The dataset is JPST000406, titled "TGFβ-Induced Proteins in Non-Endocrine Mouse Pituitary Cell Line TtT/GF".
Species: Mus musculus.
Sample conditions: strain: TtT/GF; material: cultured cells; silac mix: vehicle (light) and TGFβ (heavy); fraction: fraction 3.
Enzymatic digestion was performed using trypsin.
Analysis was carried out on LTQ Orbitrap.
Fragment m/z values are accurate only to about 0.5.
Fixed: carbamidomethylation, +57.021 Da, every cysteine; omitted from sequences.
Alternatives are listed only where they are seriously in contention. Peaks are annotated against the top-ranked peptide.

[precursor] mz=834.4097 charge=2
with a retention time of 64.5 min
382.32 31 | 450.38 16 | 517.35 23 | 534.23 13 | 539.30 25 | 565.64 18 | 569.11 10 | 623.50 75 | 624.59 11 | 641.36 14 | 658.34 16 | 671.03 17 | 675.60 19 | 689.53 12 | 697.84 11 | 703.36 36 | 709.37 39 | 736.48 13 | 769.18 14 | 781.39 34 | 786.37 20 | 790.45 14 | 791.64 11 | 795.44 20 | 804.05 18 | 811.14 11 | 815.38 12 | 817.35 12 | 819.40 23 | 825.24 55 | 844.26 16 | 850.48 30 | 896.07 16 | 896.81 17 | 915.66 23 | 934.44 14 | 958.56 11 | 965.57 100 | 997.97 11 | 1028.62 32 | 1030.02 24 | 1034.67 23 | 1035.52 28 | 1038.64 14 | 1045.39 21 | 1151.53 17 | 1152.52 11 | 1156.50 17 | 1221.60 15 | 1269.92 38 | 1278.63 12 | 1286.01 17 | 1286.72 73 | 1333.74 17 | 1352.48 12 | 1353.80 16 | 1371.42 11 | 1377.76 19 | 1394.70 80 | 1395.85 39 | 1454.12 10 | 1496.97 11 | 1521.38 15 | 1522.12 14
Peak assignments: y(3) 382.32; y(6) 623.50; y(7) 736.48; y(8) 850.48; y(9) 965.57; y(10) 1151.53; y(12) 1394.70; y(12)(2+) 697.84; b(4) 517.35; b(5) 703.36; b(8) 1045.39; b(11) 1286.72; y(12)-NH3 1377.76; b(10)-NH3 1156.50; a(6) 790.45; precursor-H2O(2+) 825.24; y(6) 13C 624.59; y(10) 13C 1152.52; y(12) 13C 1395.85
Plausible peptides:
1. ICDQWDNLGALTQK(+6.02)	very strong
Molecular formula: C65[13C]6H112N20O24S
Theoretical neutral mass: 1666.8080 Da
Explained intensity: 46%
Backbone bonds with an ion: 7 of 13
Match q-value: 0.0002
Species: Mus musculus
Order taken from the database: I1-C2, D3-Q4, G9-L11, T12-K14